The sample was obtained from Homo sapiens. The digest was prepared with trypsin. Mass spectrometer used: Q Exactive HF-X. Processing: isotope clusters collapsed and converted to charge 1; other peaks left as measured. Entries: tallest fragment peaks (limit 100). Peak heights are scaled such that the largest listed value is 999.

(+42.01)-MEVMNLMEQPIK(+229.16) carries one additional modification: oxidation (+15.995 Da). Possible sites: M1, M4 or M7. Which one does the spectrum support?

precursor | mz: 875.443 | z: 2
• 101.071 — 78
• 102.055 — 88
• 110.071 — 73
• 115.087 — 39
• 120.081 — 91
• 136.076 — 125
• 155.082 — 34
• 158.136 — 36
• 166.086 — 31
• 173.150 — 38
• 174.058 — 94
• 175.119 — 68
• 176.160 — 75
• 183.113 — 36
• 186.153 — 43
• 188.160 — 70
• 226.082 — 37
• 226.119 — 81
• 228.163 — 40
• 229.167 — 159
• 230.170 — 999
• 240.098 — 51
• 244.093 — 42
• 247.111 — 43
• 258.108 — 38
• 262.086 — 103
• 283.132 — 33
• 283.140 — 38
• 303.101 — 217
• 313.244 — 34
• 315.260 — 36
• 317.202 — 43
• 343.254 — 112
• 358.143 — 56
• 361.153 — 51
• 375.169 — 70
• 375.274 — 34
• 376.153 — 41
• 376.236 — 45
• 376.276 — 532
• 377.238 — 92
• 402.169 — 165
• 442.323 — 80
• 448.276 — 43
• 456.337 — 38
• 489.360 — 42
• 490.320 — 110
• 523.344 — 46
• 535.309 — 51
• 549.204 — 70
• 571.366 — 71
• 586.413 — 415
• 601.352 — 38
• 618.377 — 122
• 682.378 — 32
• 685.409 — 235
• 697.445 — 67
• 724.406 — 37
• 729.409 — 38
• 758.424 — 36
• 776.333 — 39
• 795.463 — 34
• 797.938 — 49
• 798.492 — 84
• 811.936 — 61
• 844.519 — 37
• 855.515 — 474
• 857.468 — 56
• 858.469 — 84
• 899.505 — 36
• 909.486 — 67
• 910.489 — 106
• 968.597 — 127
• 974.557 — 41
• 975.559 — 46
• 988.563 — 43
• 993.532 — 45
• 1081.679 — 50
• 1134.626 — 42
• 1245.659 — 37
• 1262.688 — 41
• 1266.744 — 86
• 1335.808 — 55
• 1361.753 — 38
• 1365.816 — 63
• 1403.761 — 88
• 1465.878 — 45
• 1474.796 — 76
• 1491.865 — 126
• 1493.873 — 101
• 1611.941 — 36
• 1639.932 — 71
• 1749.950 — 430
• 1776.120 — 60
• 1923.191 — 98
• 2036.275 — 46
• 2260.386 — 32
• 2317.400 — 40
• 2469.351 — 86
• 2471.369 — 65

The peptide is (+42.01)-MEVM(+15.99)NLMEQPIK(+229.16), with the modification on M4. Compatible with b1+ at 174.058, b2+ at 303.101 and b3+ at 402.169: M4. Not compatible: M1. The ion evidence from b4+ at 549.204, b6+ at 776.333 and y6+ at 974.557 matches a modified M4 and not a modification on M7.

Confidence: 0.99
Explained peaks: 230.170 whole tag, 376.276 y1+, 586.413 y3+, 303.101 b2+, 402.169 b3+, 174.058 b1+, 102.055 imm(E), 101.071 imm(Q), 375.169 int(M(+15.99)NL), 549.204 b4+, 697.445 y4-NH3+, 358.143 int(EVM(+15.99)-H2O), 361.153 int(VM(+15.99)N), 975.559 y6+ 13C, 489.360 y2+, 376.153 int(EVM(+15.99)), 974.557 y6+, 776.333 b6+